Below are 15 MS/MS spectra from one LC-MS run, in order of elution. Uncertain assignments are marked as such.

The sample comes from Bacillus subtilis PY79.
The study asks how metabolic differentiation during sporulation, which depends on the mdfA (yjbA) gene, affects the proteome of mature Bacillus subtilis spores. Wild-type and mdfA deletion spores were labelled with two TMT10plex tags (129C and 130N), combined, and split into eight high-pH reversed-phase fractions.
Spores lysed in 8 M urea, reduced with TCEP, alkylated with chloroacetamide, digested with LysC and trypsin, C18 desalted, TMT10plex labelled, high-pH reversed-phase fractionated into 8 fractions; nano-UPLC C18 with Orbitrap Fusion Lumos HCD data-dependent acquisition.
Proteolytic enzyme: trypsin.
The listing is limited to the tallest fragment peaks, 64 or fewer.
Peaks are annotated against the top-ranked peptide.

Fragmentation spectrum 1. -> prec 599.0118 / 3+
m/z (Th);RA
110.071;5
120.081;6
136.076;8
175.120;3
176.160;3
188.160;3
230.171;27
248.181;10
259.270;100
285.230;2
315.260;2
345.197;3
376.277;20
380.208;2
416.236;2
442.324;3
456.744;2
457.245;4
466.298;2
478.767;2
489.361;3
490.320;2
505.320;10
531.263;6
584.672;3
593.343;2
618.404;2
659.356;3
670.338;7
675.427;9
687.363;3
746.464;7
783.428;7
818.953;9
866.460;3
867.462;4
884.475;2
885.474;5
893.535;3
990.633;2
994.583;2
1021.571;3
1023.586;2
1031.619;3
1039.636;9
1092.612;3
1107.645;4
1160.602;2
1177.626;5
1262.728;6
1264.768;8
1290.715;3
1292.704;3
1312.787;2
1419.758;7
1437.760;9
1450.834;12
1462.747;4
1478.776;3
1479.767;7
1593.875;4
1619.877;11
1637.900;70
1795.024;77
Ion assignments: 120.081 [imm(F)] | 230.171 [cleaved tag] | 345.197 [b1+] | 376.277 [y1+] | 416.236 [b2+] | 505.320 [y2+] | 531.263 [b3+] | 618.404 [y3+] | 670.338 [b4-NH3+] | 675.427 [y4+] | 687.363 [b4+] | 746.464 [y5+] | 783.428 [b5-NH3+] | 884.475 [b6-NH3+] | 885.474 [b6-NH3+ iso1] | 893.535 [y6+] | 994.583 [y7+]
Plausible peptides: {"[TMT6plex]-DADRLTFAGIEK[TMT6plex] with an M+1 precursor": "99%"}
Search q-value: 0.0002
Order not shown by the fragments: none

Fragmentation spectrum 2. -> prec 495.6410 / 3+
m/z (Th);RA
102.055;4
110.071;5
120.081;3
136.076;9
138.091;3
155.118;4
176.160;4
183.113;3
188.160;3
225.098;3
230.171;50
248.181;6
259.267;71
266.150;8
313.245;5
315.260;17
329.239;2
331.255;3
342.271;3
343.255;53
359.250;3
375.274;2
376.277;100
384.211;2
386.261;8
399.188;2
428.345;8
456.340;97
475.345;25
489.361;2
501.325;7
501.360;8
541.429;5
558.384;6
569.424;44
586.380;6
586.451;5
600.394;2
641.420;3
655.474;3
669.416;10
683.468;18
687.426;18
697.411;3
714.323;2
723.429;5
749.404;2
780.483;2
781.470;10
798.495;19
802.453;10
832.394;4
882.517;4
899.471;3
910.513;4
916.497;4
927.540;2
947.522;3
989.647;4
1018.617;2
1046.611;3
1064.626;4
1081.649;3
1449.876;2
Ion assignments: 102.055 [imm(E)] | 155.118 [T[Dehydrated]V-CO internal] | 183.113 [T[Dehydrated]V internal] | 230.171 [cleaved tag] | 315.260 [a1+] | 343.255 [b1+] | 359.250 [y1-NH3+] | 376.277 [y1+] | 428.345 [a2+] | 456.340 [b2+] | 475.345 [y2+] | 541.429 [a3+] | 558.384 [y3+] | 569.424 [b3+] | 655.474 [a4+] | 669.416 [y4-H2O+] | 683.468 [b4+] | 687.426 [y4+] | 780.483 [b5-H2O+] | 781.470 [b5-NH3+] | 798.495 [b5+] | 802.453 [y5+] | 899.471 [y6-NH3+] | 910.513 [b6-NH3+] | 916.497 [y6+] | 927.540 [b6+]
Plausible peptides: {"[TMT6plex]-ILLNDET[Dehydrated]VK[TMT6plex]": "90%"}
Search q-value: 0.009
Order not shown by the fragments: none

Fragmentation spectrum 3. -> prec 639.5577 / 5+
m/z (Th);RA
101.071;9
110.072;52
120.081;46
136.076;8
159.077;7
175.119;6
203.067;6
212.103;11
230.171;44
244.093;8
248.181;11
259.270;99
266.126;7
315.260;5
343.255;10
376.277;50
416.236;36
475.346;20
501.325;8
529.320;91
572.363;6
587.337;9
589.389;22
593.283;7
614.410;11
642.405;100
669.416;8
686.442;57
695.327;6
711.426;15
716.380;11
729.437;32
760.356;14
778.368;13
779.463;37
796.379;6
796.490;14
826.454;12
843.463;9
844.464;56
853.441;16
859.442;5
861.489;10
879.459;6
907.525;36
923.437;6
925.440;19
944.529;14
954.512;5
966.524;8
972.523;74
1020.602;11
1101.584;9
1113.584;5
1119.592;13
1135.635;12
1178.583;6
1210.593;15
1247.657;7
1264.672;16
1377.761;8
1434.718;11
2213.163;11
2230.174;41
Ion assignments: 101.071 [imm(Q)] | 110.072 [imm(H)] | 136.076 [imm(Y)] | 212.103 [PN internal] | 230.171 [cleaved tag] | 244.093 [DQ internal] | 266.126 [HQ internal] | 376.277 [y1+] | 416.236 [b2+] | 475.346 [y2+] | 501.325 [a3+] | 529.320 [b3+] | 572.363 [y3-NH3+] | 587.337 [NK[TMT6plex]D internal] | 589.389 [y3+] | 614.410 [a4+] | 642.405 [b4+] | 669.416 [y4-NH3+] | 686.442 [y4+] | 716.380 [ENK[TMT6plex]D internal] | 779.463 [b5+] | 907.525 [b6+] | 1020.602 [b7+] | 2230.174 [b15+]
Plausible peptides: {"[TMT6plex]-ADLIHQINDQHENK[TMT6plex]DYLPNVK[TMT6plex] with an M+2 precursor": "85%", "[TMT6plex]-ADLIHQIN[Deamidated]DQHENK[TMT6plex]DYLPNVK[TMT6plex] with an M+1 precursor": "10%"}
Either deamidation, or the instrument picked a heavier isotope.
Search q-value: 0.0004
Order not shown by the fragments: A1-D2, N8-D15, Y16-L17

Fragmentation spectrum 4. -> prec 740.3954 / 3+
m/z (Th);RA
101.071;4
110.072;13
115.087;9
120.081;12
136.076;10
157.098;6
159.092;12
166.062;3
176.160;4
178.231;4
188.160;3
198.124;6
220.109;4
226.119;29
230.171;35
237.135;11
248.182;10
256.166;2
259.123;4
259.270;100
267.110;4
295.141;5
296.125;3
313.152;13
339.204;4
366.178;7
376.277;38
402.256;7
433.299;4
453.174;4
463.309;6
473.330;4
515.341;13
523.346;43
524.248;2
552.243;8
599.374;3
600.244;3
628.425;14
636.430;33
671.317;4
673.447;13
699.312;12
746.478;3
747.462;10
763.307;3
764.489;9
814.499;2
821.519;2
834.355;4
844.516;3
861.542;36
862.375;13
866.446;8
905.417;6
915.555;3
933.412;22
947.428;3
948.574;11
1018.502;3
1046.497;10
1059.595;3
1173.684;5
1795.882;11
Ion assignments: 101.071 [imm(Q)] | 110.072 [imm(H)] | 120.081 [imm(F)] | 136.076 [imm(Y)] | 198.124 [PQ-CO internal] | 226.119 [PQ internal] | 230.171 [cleaved tag] | 237.135 [b2+] | 267.110 [HE internal] | 295.141 [PQS-H2O internal] | 313.152 [PQS internal] | 339.204 [LPQ internal] | 366.178 [b3+] | 376.277 [y1+] | 453.174 [HEGE internal] | 523.346 [y2+] | 524.248 [a5+] | 552.243 [b5+] | 636.430 [y3+] | 671.317 [b12-NH3++] | 699.312 [b6+] | 746.478 [y4-H2O+] | 747.462 [y4-NH3+] | 764.489 [y4+] | 844.516 [y5-NH3+] | 861.542 [y5+] | 862.375 [b7+] | 905.417 [a8+] | 933.412 [b8+] | 948.574 [y6+] | 1018.502 [a9+] | 1046.497 [b9+] | 1173.684 [y8+]
Plausible peptides: {"VHEGEFYALPQSPQLFK[TMT6plex]": "99%"}
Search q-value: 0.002
Order not shown by the fragments: V1-H2, G4-E5, P10-Q11

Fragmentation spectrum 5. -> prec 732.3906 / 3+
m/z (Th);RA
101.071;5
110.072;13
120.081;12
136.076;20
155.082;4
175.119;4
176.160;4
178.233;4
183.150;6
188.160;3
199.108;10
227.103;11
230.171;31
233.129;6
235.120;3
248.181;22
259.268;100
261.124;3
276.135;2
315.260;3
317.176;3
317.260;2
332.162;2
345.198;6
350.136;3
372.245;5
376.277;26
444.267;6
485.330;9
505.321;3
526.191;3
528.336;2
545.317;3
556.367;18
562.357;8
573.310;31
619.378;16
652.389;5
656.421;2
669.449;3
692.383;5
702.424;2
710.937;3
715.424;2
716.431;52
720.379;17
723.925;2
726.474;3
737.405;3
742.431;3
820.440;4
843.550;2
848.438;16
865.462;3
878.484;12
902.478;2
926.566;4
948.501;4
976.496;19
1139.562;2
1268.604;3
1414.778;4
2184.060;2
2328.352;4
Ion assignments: 101.071 [imm(Q)] | 120.081 [imm(F)] | 136.076 [imm(Y)] | 155.082 [PG internal] | 199.108 [EP-CO internal] | 227.103 [EP internal] | 230.171 [cleaved tag] | 276.135 [FQ internal] | 345.198 [b1+] | 376.277 [y1+] | 444.267 [b2+] | 545.317 [a3+] | 562.357 [y2+] | 573.310 [b3+] | 619.378 [y3+] | 692.383 [a4+] | 716.431 [y4+] | 720.379 [b4+] | 820.440 [a5+] | 848.438 [b5+] | 926.566 [y6+] | 948.501 [a6+] | 976.496 [b6+] | 1139.562 [b7+] | 1268.604 [b8+]
Plausible peptides: {"[TMT6plex]-DVEFQQYEPIPGWK[TMT6plex] with an M+1 precursor": "99%"}
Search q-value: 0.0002
Order not shown by the fragments: P9-I10

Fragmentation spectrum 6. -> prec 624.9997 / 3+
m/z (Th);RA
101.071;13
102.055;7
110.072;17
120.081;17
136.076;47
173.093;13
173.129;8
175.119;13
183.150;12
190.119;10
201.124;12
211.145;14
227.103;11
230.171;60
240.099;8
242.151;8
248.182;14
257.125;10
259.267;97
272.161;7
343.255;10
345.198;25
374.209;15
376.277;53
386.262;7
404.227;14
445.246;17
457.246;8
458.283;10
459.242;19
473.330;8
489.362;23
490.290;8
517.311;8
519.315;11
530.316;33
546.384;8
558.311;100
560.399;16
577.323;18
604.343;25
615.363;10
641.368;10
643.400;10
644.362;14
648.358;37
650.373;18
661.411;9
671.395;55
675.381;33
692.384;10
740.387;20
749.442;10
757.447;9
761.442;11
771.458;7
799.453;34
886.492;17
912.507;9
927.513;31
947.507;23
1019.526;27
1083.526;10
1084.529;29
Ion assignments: 136.076 [imm(Y)] | 175.119 [y1+] | 230.171 [cleaved tag] | 343.255 [b1+] | 404.227 [y4+] | 490.290 [b2+] | 517.311 [y5+] | 577.323 [b3+] | 604.343 [y6+] | 675.381 [y7+] | 740.387 [b4+] | 1019.526 [b7-CH4SO+] | 1083.526 [b7+] | 1084.529 [b7+ iso1]
Plausible peptides: {"[TMT6plex]-LM[Oxidation]SYIDDIASISAAR with an M+2 precursor": "99%"}
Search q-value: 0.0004
Order not shown by the fragments: I5-D7, S12-A14

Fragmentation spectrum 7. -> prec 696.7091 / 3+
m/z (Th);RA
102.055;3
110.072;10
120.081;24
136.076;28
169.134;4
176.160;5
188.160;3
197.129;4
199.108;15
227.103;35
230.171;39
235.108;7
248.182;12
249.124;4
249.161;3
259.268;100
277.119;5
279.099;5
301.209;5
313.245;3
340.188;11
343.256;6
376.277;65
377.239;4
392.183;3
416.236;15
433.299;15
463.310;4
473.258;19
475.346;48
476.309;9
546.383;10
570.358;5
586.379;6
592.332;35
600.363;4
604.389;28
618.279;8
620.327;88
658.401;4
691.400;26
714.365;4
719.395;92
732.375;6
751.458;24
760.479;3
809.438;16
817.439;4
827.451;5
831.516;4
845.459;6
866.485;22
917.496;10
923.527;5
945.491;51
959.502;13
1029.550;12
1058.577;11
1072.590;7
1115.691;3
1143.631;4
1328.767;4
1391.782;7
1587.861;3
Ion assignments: 102.055 [imm(E)] | 120.081 [imm(F)] | 136.076 [imm(Y)] | 169.134 [VP-CO internal] | 197.129 [VP internal] | 199.108 [PE-CO internal] | 227.103 [PE internal] | 230.171 [cleaved tag] | 249.124 [FE-CO internal] | 277.119 [FE internal] | 279.099 [YD internal] | 301.209 [b1+] | 340.188 [PEL internal] | 376.277 [y1+] | 392.183 [LYD internal] | 416.236 [b2+] | 473.258 [b3+] | 475.346 [y2+] | 586.379 [y3-H2O+] | 592.332 [a4+] | 604.389 [y3+] | 618.279 [PELYD internal] | 620.327 [b4+] | 691.400 [a5+] | 719.395 [b5+] | 751.458 [y4+] | 827.451 [y12-H2O++] | 866.485 [y5+] | 917.496 [a7+] | 945.491 [b7+] | 1029.550 [y6+] | 1058.577 [b8+]
Plausible peptides: {"[TMT6plex]-ADGFVPELYDFEVK[TMT6plex] with an M+1 precursor": "99%"}
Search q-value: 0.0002
Order not shown by the fragments: P6-E7

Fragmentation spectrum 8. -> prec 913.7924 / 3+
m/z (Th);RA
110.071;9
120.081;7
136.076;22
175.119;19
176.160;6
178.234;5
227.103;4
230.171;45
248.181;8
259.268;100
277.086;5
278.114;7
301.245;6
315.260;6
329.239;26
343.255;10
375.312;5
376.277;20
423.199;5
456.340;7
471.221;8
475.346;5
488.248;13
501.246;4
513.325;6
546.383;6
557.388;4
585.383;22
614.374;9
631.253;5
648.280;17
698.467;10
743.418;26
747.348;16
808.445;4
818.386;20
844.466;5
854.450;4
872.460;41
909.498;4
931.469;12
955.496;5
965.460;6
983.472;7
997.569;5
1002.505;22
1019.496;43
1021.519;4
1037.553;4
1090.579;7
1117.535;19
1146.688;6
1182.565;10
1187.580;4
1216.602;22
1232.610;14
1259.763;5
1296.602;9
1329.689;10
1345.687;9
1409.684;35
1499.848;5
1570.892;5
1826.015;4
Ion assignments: 136.076 [imm(Y)] | 175.119 [y1+] | 230.171 [cleaved tag] | 277.086 [EM[Oxidation] internal] | 278.114 [YN internal] | 301.245 [a1+] | 329.239 [b1+] | 471.221 [y4-NH3+] | 488.248 [y4+] | 513.325 [b3+] | 614.374 [b4+] | 631.253 [y5-NH3+] | 648.280 [y5+] | 743.418 [b5+] | 747.348 [y6+] | 818.386 [y7+] | 844.466 [a6+] | 854.450 [b6-H2O+] | 872.460 [b6+] | 931.469 [y8+] | 955.496 [b7-CH4SO+] | 1002.505 [y9+] | 1019.496 [b7+] | 1117.535 [y10+] | 1182.565 [b8+] | 1216.602 [y11+] | 1232.610 [b9-CH4SO+] | 1296.602 [b9+] | 1329.689 [y12+] | 1345.687 [b10-CH4SO+] | 1409.684 [b10+]
Plausible peptides: {"[TMT6plex]-VPSTEEM[Oxidation]YNIIVDALAVC[Carbamidomethyl]PTDR with an M+1 precursor": "99%"}
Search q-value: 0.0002
Order not shown by the fragments: P2-S3, P19-D21

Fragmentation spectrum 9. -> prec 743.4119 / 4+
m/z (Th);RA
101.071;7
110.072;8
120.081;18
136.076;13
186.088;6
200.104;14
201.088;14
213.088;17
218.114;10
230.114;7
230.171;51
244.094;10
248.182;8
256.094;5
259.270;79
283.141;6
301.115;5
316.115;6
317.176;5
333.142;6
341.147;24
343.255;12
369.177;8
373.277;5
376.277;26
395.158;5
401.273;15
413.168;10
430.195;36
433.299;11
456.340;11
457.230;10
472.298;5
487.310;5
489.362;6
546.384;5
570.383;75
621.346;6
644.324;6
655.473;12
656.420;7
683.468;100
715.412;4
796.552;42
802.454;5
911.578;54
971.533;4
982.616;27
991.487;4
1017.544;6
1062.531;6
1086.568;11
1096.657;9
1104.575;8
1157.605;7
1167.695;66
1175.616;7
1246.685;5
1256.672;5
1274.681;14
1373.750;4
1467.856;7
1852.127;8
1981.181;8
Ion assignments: 101.071 [imm(Q)] | 186.088 [AN internal] | 200.104 [y2-H2O+] | 201.088 [y2-NH3+] | 213.088 [PD internal] | 218.114 [y2+] | 230.171 [cleaved tag] | 244.094 [DQ internal] | 301.115 [DAN internal] | 316.115 [y3-NH3+] | 333.142 [y3+] | 341.147 [PDQ internal] | 343.255 [b1+] | 413.168 [y4-NH3+] | 430.195 [y4+] | 456.340 [b2+] | 487.310 [K[TMT6plex]E internal] | 570.383 [b3+] | 655.473 [a4+] | 683.468 [b4+] | 796.552 [b5+] | 911.578 [b6+] | 982.616 [b7+] | 1096.657 [b8+] | 1167.695 [b9+] | 1852.127 [b13+] | 1981.181 [b14+]
Plausible peptides: {"[TMT6plex]-LLNIIDANAVLDK[TMT6plex]ESSQSAVPDQA with an M+1 precursor": "98%"}
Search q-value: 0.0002
Order not shown by the fragments: V10-K13, S15-V20, Q23-A24

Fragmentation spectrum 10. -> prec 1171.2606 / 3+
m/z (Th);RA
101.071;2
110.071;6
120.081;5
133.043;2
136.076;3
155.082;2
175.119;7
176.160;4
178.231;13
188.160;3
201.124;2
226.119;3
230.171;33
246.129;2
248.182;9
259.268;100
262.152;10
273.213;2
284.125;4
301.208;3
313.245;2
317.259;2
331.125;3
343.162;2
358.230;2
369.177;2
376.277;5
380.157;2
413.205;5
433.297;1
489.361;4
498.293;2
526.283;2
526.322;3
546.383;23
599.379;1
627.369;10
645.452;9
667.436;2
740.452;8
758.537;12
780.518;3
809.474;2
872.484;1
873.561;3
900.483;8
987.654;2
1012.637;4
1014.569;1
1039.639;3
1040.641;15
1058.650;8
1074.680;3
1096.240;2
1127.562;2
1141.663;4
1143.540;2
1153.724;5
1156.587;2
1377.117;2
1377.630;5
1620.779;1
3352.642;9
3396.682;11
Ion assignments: 101.071 [imm(Q)] | 120.081 [imm(F)] | 133.043 [imm(C(cam))] | 136.076 [imm(Y)] | 175.119 [y1+] | 230.171 [cleaved tag] | 273.213 [a1+] | 301.208 [b1+] | 358.230 [b2+] | 526.322 [b4+] | 627.369 [b5+] | 740.452 [b6+] | 872.484 [a7+] | 900.483 [b7+] | 1141.663 [y7+]
Plausible peptides: {"[TMT6plex]-AGPATIC[Carbamidomethyl]ISQDVEGEAYDFDESFFVK[TMT6plex]R with an M+2 precursor": "85%"}
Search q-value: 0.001
Order not shown by the fragments: P3-A4, I8-D20, E21-K26

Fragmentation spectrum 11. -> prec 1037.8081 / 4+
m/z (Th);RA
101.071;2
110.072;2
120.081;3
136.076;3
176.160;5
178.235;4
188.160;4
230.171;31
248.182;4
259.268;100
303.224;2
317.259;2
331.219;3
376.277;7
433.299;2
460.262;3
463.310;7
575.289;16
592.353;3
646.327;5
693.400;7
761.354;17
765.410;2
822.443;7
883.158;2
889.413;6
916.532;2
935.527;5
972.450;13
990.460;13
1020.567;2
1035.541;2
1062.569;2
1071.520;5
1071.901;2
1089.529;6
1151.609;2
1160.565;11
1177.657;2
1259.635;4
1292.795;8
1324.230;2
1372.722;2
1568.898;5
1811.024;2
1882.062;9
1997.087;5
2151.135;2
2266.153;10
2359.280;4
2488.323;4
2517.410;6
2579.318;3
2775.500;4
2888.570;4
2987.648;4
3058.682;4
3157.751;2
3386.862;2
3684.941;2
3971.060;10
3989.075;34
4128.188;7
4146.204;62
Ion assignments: 101.071 [imm(Q)] | 120.081 [imm(F)] | 136.076 [imm(Y)] | 230.171 [cleaved tag] | 303.224 [a1+] | 331.219 [b1+] | 376.277 [y1+] | 460.262 [b2+] | 463.310 [y2+] | 575.289 [b3+] | 592.353 [y3+] | 646.327 [b4+] | 693.400 [y4+] | 761.354 [b5+] | 822.443 [y5+] | 889.413 [b6+] | 935.527 [y6+] | 972.450 [b7-H2O+] | 990.460 [b7+] | 1071.520 [b8-H2O+] | 1089.529 [b8+] | 1160.565 [b9+] | 1259.635 [b10+] | 1292.795 [y7+] | 1372.722 [b11+] | 1568.898 [y9+] | 1811.024 [y11+] | 1882.062 [y12+] | 1997.087 [y13+] | 2151.135 [b15+] | 2266.153 [b16+] | 2517.410 [y15+] | 2579.318 [b19+] | 2775.500 [y17+] | 2888.570 [y18+] | 2987.648 [y19+] | 3058.682 [y20+] | 3157.751 [y21+] | 3386.862 [y23+]
Plausible peptides: {"[TMT6plex]-TEDADQTVAVLEEYK[TMT6plex]DALEFEK[TMT6plex]IETESK[TMT6plex] with an M+1 precursor": "99%"}
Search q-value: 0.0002
Order not shown by the fragments: Y14-K15, L18-E19, F20-E21

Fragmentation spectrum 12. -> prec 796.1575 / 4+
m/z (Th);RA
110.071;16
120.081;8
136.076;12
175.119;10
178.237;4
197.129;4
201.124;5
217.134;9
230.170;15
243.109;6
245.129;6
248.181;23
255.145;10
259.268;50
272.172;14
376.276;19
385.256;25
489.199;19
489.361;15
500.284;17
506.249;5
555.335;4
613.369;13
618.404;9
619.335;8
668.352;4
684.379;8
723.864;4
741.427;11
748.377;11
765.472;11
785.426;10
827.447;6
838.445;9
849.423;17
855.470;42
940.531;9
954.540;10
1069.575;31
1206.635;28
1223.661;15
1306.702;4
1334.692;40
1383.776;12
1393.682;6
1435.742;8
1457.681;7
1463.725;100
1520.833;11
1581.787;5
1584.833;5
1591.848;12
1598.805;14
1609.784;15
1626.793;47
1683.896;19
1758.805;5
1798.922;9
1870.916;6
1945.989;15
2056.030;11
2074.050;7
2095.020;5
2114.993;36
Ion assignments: 110.071 [imm(H)] | 120.081 [imm(F)] | 136.076 [imm(Y)] | 175.119 [y1+] | 201.124 [LS internal] | 217.134 [PF-CO internal] | 230.170 [cleaved tag] | 243.109 [NQ internal] | 245.129 [PF internal] | 255.145 [y2-NH3+] | 272.172 [y2+] | 385.256 [y3+] | 489.199 [PFED internal] | 500.284 [y4+] | 613.369 [y5+] | 723.864 [b11-NH3++] | 741.427 [y6+] | 827.447 [b6+] | 838.445 [y7-NH3+] | 855.470 [y7+] | 940.531 [b7+] | 954.540 [y8+] | 1069.575 [b8+] | 1206.635 [b9+] | 1306.702 [a10+] | 1334.692 [b10+] | 1435.742 [a11+] | 1463.725 [b11+] | 1598.805 [a12+] | 1609.784 [b12-NH3+] | 1626.793 [b12+] | 1870.916 [b14+] | 2095.020 [y17-H2O+] | 2114.993 [b16+]
Plausible peptides: {"[TMT6plex]-QTN[Ammonia-loss]LSALEHQEYPFEDLVNQLDLPR": "35%", "[TMT6plex]-Q[Ammonia-loss]TNLSALEHQEYPFEDLVNQLDLPR": "30%", "[TMT6plex]-QTNLSALEHQ[Ammonia-loss]EYPFEDLVNQLDLPR": "5%"}
The peaks do not settle the modification site.

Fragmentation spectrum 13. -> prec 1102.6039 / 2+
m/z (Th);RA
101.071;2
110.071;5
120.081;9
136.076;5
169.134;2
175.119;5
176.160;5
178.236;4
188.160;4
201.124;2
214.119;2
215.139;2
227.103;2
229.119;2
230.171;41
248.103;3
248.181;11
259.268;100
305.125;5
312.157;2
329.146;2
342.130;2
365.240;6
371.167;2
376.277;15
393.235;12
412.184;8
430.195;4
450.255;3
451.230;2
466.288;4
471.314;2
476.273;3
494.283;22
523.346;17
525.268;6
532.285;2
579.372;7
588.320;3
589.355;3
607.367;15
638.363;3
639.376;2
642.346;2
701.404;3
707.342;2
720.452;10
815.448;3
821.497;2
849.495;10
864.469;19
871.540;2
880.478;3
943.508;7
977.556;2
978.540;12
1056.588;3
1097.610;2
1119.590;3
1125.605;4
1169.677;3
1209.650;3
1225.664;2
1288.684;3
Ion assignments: 120.081 [imm(F)] | 136.076 [imm(Y)] | 230.171 [cleaved tag] | 342.130 [PED internal] | 365.240 [a1+] | 376.277 [y1+] | 393.235 [b1+] | 466.288 [a2+] | 476.273 [b2-H2O+] | 494.283 [b2+] | 523.346 [y2+] | 579.372 [a3+] | 589.355 [b3-H2O+] | 607.367 [b3+] | 720.452 [b4+] | 821.497 [a5+] | 849.495 [b5+] | 864.469 [y5+] | 977.556 [y6+] | 978.540 [b6+] | 1097.610 [a7+] | 1125.605 [b7+] | 1225.664 [y8+]
Plausible peptides: {"[TMT6plex]-YTIIEEFTLPEDFK[TMT6plex] with an M+1 precursor": "99%"}
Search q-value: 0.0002
Order not shown by the fragments: P10-D12

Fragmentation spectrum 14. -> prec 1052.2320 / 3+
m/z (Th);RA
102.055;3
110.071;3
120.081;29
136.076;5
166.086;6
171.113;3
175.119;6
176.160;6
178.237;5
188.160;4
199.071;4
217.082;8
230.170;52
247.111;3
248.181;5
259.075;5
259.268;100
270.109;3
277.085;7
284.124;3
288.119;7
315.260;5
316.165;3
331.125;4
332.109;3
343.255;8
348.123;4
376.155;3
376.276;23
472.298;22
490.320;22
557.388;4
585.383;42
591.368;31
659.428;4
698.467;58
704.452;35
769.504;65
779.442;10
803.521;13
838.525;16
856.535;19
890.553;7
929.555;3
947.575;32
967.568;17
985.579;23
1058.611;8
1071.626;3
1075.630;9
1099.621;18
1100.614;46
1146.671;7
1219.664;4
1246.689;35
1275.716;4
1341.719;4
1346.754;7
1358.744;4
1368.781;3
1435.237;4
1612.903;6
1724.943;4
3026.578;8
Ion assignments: 102.055 [imm(E)] | 120.081 [imm(F)] | 171.113 [AV internal] | 199.071 [SE-H2O internal] | 217.082 [SE internal] | 230.170 [cleaved tag] | 247.111 [VM[Oxidation] internal] | 259.075 [M[Oxidation]E-H2O internal] | 270.109 [ASE-H2O internal] | 277.085 [M[Oxidation]E internal] | 288.119 [ASE internal] | 315.260 [a1+] | 331.125 [SEN internal] | 343.255 [b1+] | 348.123 [M[Oxidation]EA internal] | 376.155 [VM[Oxidation]E internal] | 376.276 [y1+] | 472.298 [b2+] | 490.320 [y2+] | 557.388 [a3+] | 585.383 [b3+] | 591.368 [y3+] | 698.467 [b4+] | 704.452 [y4+] | 769.504 [b5+] | 803.521 [y5+] | 838.525 [b6-H2O+] | 856.535 [b6+] | 890.553 [y6+] | 947.575 [y7+] | 967.568 [b7-H2O+] | 985.579 [b7+] | 1058.611 [y8-NH3+] | 1071.626 [a8+] | 1075.630 [y8+] | 1099.621 [b8+] | 1146.671 [y9+] | 1246.689 [b9+] | 1275.716 [y10+] | 1358.744 [y11-CH4SO+]
Plausible peptides: {"[TMT6plex]-IELIASENFVSEAVM[Oxidation]EAQGSVLTNK[TMT6plex] with an M+1 precursor": "99%"}
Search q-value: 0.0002
Order not shown by the fragments: V10-M15

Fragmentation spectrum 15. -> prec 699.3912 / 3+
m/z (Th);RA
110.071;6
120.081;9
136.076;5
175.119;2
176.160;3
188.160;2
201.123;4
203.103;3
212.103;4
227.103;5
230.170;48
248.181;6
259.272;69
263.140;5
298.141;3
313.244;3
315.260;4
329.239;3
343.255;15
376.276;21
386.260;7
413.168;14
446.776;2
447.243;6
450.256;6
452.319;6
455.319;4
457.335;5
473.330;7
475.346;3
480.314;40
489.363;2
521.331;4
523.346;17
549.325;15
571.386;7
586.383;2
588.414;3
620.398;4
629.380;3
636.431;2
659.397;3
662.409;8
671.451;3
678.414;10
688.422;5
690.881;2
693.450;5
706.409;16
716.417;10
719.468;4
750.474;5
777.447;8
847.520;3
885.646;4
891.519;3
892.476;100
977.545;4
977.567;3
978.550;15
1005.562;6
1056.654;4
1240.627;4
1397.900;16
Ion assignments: 120.081 [imm(F)] | 136.076 [imm(Y)] | 230.170 [cleaved tag] | 376.276 [y1+] | 450.256 [b2+] | 521.331 [a3+] | 523.346 [y2+] | 549.325 [b3+] | 636.431 [y3+] | 662.409 [b4+] | 693.450 [y4+] | 750.474 [y5+] | 847.520 [y6+]
Plausible peptides: {"[TMT6plex]-YGVIGQETNGPGGLFK[TMT6plex] with an M+1 precursor": "75%", "[TMT6plex]-YGVIGQETN[Deamidated]GPGGLFK[TMT6plex]": "20%"}
Either deamidation, or the instrument picked a heavier isotope.